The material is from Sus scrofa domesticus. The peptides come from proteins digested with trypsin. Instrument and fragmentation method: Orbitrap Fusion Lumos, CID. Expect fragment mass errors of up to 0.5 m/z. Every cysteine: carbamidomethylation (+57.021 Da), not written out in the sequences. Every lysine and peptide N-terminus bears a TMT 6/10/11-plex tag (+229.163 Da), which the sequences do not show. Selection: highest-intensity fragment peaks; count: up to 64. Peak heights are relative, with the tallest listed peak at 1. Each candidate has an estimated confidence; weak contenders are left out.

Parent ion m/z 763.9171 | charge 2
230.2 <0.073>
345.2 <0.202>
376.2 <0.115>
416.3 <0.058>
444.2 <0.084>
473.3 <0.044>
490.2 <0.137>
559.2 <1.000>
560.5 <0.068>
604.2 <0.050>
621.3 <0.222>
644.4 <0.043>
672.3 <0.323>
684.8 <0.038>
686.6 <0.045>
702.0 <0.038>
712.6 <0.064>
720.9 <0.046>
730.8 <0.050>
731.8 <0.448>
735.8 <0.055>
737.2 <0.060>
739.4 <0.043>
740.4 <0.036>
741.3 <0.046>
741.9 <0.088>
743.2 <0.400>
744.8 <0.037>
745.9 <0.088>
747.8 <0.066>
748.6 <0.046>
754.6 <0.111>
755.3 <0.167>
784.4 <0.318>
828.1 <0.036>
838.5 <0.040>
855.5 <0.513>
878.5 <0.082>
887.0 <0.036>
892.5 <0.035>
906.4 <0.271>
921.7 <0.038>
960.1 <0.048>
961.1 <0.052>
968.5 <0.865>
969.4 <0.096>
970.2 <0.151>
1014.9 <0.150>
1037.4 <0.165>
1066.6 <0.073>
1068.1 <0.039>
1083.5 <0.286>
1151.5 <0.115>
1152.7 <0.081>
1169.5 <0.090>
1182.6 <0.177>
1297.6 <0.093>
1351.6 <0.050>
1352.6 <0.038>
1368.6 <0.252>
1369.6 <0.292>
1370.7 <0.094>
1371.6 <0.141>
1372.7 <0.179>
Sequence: DVDIAYMNK
Match confidence: firm
Mods: only the fixed ones | Backbone bonds with an ion: 8 of 8 | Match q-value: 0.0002 | Measured neutral mass: 1525.820 Da | Stretches of unproven order: none
Peaks accounted for: 345.2: b1, 376.2: y1, 416.3: a2, 444.2: b2, 473.3: y2-NH3, 490.2: y2, 559.2: b3, 604.2: y3-NH3, 621.3: y3, 644.4: a4, 672.3: b4, 743.2: b5, 784.4: y4, 838.5: y5-NH3, 855.5: y5, 906.4: b6, 968.5: y6, 969.4: y6 M+1, 1037.4: b7, 1083.5: y7, 1151.5: b8, 1152.7: b8 M+1, 1182.6: y8